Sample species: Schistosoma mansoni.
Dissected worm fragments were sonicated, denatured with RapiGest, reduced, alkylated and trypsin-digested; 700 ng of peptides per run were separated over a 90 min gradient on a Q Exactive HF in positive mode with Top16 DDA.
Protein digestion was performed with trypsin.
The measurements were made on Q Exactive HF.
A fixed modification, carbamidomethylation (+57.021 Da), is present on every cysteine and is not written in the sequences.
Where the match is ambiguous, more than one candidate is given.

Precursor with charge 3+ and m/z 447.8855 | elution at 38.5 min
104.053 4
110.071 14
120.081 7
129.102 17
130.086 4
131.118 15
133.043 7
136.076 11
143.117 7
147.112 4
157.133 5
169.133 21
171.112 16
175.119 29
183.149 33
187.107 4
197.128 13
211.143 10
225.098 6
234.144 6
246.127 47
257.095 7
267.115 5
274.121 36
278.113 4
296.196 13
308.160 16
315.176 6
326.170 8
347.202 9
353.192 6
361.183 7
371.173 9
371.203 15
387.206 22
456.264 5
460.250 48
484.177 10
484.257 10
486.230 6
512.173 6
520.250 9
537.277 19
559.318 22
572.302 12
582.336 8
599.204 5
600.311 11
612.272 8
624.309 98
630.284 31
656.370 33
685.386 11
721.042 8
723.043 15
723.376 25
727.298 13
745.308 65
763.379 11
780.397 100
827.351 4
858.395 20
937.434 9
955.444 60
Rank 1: ICLPIDGSDHSK, secure
Mods: only the fixed ones
Formula: C56H92N16O20S
Theoretical neutral mass: 1340.6395 Da
Precursor mass error: -3.6 ppm
Matched intensity: 38%
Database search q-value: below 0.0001
Neutral mass: 1340.635 Da
Fragment ions: 147.11 y1; 234.14 y2; 371.20 y3; 486.23 y4; 630.28 y6; 745.31 y7; 858.40 y8; 955.44 y9; 274.12 b2; 387.21 b3; 484.26 b4; 129.10 y1-H2O; 130.09 y1-NH3; 353.19 y3-H2O; 612.27 y6-H2O; 727.30 y7-H2O; 937.43 y9-H2O; 246.13 a2; 456.26 a4; 326.17 PID internal; 371.17 CLP internal; 110.07 immonium H; 133.04 immonium C(cam)